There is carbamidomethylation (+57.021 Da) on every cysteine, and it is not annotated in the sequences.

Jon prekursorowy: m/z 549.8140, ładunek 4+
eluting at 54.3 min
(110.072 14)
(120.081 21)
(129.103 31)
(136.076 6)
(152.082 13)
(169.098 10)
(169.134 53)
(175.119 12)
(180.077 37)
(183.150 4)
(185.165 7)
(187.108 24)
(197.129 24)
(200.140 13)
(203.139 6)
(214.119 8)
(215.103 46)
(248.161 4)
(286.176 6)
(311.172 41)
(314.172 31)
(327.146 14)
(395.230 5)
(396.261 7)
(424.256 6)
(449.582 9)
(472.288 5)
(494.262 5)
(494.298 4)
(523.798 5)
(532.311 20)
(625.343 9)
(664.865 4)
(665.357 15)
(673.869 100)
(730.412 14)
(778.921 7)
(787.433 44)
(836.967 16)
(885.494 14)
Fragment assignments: 175.119: y1; 472.288: y4; 532.311: y9++; 625.343: y11++; 673.869: y12++; 449.582: y12+++; 730.412: y13++; 787.433: y14++; 836.967: y15++; 885.494: y16++; 215.103: b2; 314.172: b3; 523.798: y9-NH3++; 664.865: y12-H2O++; 665.357: y12-NH3++; 778.921: y14-NH3++; 187.108: a2; 286.176: a3; 169.134: int. PV-CO; 197.129: int. PV; 214.119: int. VN; 311.172: int. PVN; 424.256: int. LPVN; 110.072: imm. H
Proposed peptides: {"VDVLPVNLPGEHGQRLPISR": "99%"}
Explained intensity: 74%; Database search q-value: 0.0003; Source protein: Fibronectin (FN1, Q28377); Protein's organism: Equus caballus; Measured neutral mass: 2195.227 Da; Stretches of unproven order: V1-D2, G10-E11, H12-L16, P17-S19

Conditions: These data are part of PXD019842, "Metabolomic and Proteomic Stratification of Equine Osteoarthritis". The specimen is from Equus caballus. Sample details: material: synovial fluid; extract: ProteoMiner depleted. The peptides result from digestion with trypsin. What were the spectra measured on? Q Exactive.